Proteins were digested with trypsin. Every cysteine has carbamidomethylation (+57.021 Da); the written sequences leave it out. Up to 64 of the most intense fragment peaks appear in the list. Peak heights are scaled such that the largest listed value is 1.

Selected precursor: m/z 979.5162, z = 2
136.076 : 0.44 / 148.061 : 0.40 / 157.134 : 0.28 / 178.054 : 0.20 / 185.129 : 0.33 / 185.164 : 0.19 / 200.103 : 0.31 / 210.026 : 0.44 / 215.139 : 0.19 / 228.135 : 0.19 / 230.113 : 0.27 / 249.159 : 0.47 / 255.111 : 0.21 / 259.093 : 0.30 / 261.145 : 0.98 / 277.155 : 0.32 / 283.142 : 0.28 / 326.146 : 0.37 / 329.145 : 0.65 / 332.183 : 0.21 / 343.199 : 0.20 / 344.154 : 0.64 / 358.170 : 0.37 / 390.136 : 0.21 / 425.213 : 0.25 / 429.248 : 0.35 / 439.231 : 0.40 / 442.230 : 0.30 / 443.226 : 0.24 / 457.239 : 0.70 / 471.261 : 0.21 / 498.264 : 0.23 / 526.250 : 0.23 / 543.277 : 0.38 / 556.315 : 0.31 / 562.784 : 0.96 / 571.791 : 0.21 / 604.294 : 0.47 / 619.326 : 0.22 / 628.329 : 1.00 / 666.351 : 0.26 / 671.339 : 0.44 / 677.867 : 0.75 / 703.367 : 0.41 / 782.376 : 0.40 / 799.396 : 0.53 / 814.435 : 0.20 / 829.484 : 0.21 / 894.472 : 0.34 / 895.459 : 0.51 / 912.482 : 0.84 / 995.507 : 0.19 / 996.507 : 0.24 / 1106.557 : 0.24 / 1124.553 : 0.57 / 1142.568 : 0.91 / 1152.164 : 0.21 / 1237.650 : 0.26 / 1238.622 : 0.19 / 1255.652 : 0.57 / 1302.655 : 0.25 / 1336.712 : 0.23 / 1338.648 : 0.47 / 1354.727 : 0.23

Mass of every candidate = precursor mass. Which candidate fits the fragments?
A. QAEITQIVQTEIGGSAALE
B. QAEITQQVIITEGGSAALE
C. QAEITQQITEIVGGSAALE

C, peptide QAEITQQITEIVGGSAALE. The number of matched b and y ions is 10 for A, 11 for B and 15 for C.

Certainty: 90%
Ion assignments:
m/z 261.145: y2
m/z 1142.568: b10
m/z 912.482: b8
m/z 329.145: b3
m/z 1255.652: b11
m/z 1124.553: b10-H2O
m/z 799.396: b7
m/z 895.459: b8-NH3
m/z 604.294: y7
m/z 671.339: b6
m/z 703.367: y8
m/z 782.376: b7-NH3
m/z 148.061: y1
m/z 543.277: b5
m/z 358.170: int TQQ
m/z 894.472: b8-H2O
m/z 185.129: int AL
m/z 200.103: b2
m/z 442.230: b4
m/z 157.134: int AL-CO
m/z 230.113: int TQ
m/z 1237.650: b11-H2O
m/z 996.507: b9-NH3
m/z 1336.712: b12-H2O
m/z 526.250: b5-NH3
m/z 1354.727: b12
m/z 332.183: y3
m/z 343.199: int ITQ
m/z 995.507: b9-H2O
m/z 1238.622: b11-NH3
m/z 215.139: int IT